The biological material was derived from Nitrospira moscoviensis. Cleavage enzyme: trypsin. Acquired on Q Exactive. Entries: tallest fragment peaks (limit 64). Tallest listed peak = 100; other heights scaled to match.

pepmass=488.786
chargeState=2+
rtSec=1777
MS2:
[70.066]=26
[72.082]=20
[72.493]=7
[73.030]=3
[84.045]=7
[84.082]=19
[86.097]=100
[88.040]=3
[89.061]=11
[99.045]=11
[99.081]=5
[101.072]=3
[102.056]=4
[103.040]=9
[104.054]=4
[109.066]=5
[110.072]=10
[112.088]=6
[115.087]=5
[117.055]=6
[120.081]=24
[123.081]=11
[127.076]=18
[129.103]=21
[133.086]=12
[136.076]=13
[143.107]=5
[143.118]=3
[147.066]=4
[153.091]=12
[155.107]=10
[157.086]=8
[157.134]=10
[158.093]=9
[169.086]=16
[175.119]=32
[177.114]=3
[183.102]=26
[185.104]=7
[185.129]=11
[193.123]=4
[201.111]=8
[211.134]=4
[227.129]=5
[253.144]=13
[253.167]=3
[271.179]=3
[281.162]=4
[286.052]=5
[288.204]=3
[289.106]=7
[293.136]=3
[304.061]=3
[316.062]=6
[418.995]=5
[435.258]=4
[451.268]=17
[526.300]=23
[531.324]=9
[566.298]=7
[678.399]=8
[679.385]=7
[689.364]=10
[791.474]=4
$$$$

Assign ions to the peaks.
86.10 -> immonium L/I, 175.12 -> y1, 526.30 -> b4, 451.27 -> y3, 136.08 -> immonium Y, 689.36 -> b5, 158.09 -> y1-NH3, 185.10 -> b1, 679.39 -> y5, 566.30 -> y4, 112.09 -> immonium R-NH3, 281.16 -> b2-NH3, 271.18 -> y2-NH3, 288.20 -> y2, 88.04 -> immonium D

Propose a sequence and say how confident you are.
{"[Formyl]-RLLDYLR": "85%", "something else": "15%"}